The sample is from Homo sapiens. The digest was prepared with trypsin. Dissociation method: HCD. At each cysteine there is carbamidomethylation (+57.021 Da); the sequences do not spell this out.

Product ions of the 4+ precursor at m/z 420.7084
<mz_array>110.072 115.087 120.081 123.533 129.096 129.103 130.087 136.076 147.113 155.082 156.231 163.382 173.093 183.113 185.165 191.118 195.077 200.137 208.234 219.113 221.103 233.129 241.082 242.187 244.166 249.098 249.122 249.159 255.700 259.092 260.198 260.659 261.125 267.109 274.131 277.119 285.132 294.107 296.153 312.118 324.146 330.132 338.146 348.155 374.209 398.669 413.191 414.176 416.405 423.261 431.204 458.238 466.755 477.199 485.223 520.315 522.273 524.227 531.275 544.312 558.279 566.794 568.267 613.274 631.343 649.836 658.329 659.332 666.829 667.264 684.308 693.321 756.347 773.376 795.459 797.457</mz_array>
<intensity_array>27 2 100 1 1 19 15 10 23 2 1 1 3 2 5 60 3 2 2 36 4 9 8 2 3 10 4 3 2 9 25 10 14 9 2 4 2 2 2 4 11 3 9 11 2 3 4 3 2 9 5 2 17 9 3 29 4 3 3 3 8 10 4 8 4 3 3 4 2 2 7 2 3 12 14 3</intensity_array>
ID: AFEEAAEHFQPYIK
Chance of being right: 0.99
Other possibilities: none in contention
Mods: none
Matched intensity: 79%
Protein match: Calsequestrin-2 (CASQ2, O14958)
Position in protein: 181-194
Species: Homo sapiens
Residues whose order the peaks leave open: A1-F2, H8-Q10
Peak identities:
147.113 y1
260.198 y2
423.261 y3
520.315 y4
260.659 y4^2+
466.755 y7^2+
531.275 y8^2+
566.794 y9^2+
666.829 y11^2+
219.113 b2
348.155 b3
477.199 b4
129.103 y1-H2O
130.087 y1-NH3
242.187 y2-H2O
631.343 y5-NH3
458.238 y7-NH3^2+
522.273 y8-H2O^2+
558.279 y9-NH3^2+
191.118 a2
233.129 internal PY-CO
241.082 internal EE-H2O
249.098 internal EH-H2O
249.122 internal FE-CO
259.092 internal EE
261.125 internal PY
267.109 internal EH
277.119 internal FE
312.118 internal EEA-H2O
330.132 internal EEA
338.146 internal AEH
374.209 internal PYI
413.191 internal HFQ
414.176 internal EHF
110.072 imm(H)
120.081 imm(F)
136.076 imm(Y)